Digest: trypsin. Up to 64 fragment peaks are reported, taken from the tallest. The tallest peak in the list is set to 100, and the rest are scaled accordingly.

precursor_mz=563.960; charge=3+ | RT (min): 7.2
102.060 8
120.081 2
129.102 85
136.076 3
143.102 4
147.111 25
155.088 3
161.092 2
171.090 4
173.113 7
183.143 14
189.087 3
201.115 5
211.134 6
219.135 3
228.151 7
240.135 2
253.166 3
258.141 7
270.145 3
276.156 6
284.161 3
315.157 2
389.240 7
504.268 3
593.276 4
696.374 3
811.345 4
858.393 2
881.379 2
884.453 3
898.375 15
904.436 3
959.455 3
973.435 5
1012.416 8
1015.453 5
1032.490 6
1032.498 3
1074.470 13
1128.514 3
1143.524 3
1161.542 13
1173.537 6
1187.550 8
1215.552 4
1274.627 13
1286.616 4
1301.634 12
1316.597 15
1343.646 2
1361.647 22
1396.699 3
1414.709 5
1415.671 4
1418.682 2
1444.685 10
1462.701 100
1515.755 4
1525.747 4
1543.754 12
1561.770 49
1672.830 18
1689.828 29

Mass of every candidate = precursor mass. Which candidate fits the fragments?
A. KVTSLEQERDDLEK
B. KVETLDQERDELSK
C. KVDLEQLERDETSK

KVTSLEQERDDLEK, choice A. Matched b and y ions stand at 14 for A, 5 for B and 4 for C.

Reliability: very high, 99%
Peak identities: 129.102 (y1-H2O); 147.111 (y1); 161.092 (int TS-CO); 189.087 (int TS); 258.141 (y2-H2O); 276.156 (y2); 389.240 (y3); 504.268 (y4); 904.436 (y7); 1015.453 (y8-NH3); 1032.498 (y8); 1143.524 (y9-H2O); 1161.542 (y9); 1274.627 (y10); 1301.634 (b11); 1343.646 (y11-H2O); 1361.647 (y11); 1396.699 (b12-H2O); 1414.709 (b12); 1444.685 (y12-H2O); 1462.701 (y12); 1525.747 (b13-H2O); 1543.754 (b13); 1561.770 (y13)